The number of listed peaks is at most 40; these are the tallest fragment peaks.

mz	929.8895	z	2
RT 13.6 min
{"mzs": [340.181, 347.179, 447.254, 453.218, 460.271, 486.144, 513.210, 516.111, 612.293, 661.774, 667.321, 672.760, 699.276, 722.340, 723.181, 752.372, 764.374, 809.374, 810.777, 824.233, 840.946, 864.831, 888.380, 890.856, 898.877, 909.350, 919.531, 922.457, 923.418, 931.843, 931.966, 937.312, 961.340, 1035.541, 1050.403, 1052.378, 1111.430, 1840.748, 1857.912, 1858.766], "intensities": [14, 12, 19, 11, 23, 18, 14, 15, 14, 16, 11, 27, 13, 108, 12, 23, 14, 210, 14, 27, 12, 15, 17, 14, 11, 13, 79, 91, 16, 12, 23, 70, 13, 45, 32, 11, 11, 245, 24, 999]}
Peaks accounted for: no assignments
Top hit: no confident match

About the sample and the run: The sample was taken from Homo sapiens. Digestion was done with trypsin. Fragmentation by CID; spectra measured on timsTOF Pro.